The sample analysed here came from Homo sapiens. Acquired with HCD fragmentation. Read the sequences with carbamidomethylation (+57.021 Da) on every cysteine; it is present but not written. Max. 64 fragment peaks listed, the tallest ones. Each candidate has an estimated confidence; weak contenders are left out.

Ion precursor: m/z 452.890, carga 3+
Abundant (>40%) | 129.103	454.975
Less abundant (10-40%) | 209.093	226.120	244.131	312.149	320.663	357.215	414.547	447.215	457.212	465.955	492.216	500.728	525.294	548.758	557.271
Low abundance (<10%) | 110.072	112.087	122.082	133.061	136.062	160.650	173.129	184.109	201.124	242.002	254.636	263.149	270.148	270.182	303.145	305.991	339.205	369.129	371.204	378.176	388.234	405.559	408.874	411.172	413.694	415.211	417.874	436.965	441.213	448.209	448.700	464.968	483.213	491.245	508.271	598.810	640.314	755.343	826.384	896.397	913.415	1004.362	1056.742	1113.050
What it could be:
#1 DKLSSADDHRVN 99%
PTMs: none
Elemental formula: C54H89N19O22
Theoretical neutral mass: 1355.6430 Da
Intensity explained: 55%
From protein: Heat shock 70 kDa protein 13 (HSPA13, P48723)
Protein positions: 331-342
Species: Homo sapiens
Order taken from the database: R10-V11
Peak identities:
110.072: Imm-H
112.087: Imm-R-NH3
133.061: y1
173.129: internal LS-CO
201.124: internal LS
226.120: b2-H2O
244.131: b2
254.636: y4-NH3^2+
263.149: y4^2+
312.149: y5-NH3^2+
320.663: y5^2+
339.205: b3-H2O
357.215: b3
371.204: y3-NH3
378.176: y6^2+
388.234: y3
413.694: y7^2+
414.547: y11^3+
447.215: parent-NH3^3+
448.209: y8-H2O^2+
448.700: y8-NH3^2+
457.212: y8^2+
492.216: y9-NH3^2+
500.728: y9^2+
508.271: y4-NH3
525.294: y4
548.758: y10-NH3^2+
557.271: y10^2+
640.314: y5
755.343: y6
826.384: y7
896.397: y8-NH3
913.415: y8